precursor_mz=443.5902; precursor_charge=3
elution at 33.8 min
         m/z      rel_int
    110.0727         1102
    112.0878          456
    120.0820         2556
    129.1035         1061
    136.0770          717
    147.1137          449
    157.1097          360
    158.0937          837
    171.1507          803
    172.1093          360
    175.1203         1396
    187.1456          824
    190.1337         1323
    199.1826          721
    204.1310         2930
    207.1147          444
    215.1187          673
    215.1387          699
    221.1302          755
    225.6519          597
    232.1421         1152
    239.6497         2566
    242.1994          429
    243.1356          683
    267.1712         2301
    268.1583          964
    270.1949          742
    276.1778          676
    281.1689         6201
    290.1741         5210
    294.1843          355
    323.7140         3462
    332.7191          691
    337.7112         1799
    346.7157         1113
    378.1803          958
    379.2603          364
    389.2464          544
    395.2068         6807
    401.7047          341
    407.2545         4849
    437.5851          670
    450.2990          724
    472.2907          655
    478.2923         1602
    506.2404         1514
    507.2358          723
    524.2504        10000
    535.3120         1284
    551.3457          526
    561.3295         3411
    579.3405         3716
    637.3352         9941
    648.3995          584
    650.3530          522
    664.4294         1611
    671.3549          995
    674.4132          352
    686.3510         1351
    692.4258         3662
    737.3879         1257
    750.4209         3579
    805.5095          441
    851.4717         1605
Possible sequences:
  RIHATLLEYGR [99%]
Molecular formula: C59H97N19O16 | Mass error: +9.5 ppm | Matched intensity: 77%
What each peak is: {"immonium H": 110.07, "immonium R-NH3": 112.09, "immonium Y": 136.08, "y1-H2O": 157.11, "y1-NH3": 158.09, "y1": 175.12, "internal TL-CO": 187.15, "b3²⁺": 204.13, "y2-NH3": 215.12, "internal TL": 215.14, "y2": 232.14, "b4²⁺": 239.65, "a2": 242.20, "internal LE": 243.14, "b2": 270.19, "b5-H2O²⁺": 281.17, "b5²⁺": 290.17, "b6-H2O²⁺": 337.71, "b6²⁺": 346.72, "y3-NH3": 378.18, "a3": 379.26, "b3-H2O": 389.25, "y3": 395.21, "b3": 407.25, "precursor-H2O³⁺": 437.59, "a4": 450.30, "b4": 478.29, "y4-H2O": 506.24, "y4": 524.25, "a5": 551.35, "b5-H2O": 561.33, "b5": 579.34, "y5": 637.34, "a6": 664.43, "b6-H2O": 674.41, "b6": 692.43, "y6": 750.42, "b7": 805.51, "y7": 851.47}

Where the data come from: Organism(s): Homo sapiens. The fragments were produced by HCD.